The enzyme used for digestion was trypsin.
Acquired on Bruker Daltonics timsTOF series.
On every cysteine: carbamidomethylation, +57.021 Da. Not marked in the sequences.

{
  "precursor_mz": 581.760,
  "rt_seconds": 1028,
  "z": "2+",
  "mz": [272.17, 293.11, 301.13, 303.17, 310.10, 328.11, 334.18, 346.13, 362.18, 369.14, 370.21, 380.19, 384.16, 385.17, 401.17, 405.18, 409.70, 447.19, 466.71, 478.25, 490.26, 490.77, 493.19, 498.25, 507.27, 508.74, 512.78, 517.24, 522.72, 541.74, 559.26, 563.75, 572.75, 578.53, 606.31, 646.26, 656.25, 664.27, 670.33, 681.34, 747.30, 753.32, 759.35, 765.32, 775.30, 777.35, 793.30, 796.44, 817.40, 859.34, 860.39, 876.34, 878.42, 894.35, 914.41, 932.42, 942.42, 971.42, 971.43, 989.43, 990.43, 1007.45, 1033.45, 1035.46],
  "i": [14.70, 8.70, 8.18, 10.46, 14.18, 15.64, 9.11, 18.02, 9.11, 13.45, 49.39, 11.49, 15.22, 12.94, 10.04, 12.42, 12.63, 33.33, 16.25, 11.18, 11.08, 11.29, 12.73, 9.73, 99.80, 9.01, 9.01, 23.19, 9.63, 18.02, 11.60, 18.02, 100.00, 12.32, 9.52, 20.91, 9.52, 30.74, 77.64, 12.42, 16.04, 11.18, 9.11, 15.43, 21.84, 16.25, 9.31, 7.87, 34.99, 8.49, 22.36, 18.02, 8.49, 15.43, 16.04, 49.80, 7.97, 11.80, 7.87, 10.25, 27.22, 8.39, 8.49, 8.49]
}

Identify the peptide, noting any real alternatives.
ETDFYHTLH - 0.99

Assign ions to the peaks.
y3 +TLH 370.21; y4 +H 507.27; y5 +Y 670.33; y6 +F 817.40; y7 +D 932.42; y7 2+ 466.71; y8 +T 1033.45; y8 2+ 517.24; b3 +ETD 346.13; b4 +F 493.19; b5 +Y 656.25; b6 +H 793.30; b7 +T 894.35; b8 +L 1007.45; y7-H2O 914.41; b3-H2O 328.11; b6-H2O 775.30; b7-H2O 876.34; b8-H2O 989.43; prec-H2O 2+ 572.75; YH internal 301.13